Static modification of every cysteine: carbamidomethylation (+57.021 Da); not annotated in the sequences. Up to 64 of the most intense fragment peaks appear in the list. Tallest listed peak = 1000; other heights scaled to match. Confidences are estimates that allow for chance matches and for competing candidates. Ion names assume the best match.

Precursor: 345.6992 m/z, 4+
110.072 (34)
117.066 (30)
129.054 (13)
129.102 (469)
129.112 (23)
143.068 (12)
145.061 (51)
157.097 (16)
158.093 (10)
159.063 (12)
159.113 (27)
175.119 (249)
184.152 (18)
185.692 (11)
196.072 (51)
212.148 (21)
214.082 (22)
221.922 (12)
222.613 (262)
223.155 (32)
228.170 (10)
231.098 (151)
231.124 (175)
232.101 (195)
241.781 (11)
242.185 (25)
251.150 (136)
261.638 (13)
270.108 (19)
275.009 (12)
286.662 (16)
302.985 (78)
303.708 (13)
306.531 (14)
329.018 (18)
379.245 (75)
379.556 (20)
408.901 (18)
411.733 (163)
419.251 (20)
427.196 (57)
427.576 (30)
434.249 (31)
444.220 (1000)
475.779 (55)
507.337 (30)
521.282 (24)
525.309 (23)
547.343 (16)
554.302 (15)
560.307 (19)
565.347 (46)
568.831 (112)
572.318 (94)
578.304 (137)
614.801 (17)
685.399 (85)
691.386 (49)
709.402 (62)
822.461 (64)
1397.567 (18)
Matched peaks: 110.072 is H immonium | 117.066 is int GS-28 | 129.102 is a2 | 145.061 is int GS | 157.097 is b2 | 158.093 is y1-17 | 175.119 is y1 | 222.613 is y4^2 | 223.155 is int HL-28 | 228.170 is int VK | 242.185 is int LK | 251.150 is int HL | 270.108 is int PGD | 286.662 is y5^2 | 379.245 is int KHL | 379.556 is y10^3 | 411.733 is y7^2 | 427.196 is y4-17 | 427.576 is y12^3 | 444.220 is y4 | 475.779 is y8^2 | 507.337 is int KHLK | 525.309 is y9^2 | 554.302 is y5-18 | 568.831 is y10^2 | 572.318 is y5 | 685.399 is y6 | 822.461 is y7
Candidates, best first:
#1 VGSSVKHLKPGDR	very high
Modified residues: none
Molecular formula: C59H102N20O18
Monoisotopic mass: 1378.7681 Da
Mass error: -0.3 ppm
Cleavages seen: 10 of 12
Precursor neutral mass: 1378.768 Da
Stretches of unproven order: P10-D12

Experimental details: This sample is of Homo sapiens origin. Digestion protease: trypsin. MS2 fragmentation method: HCD.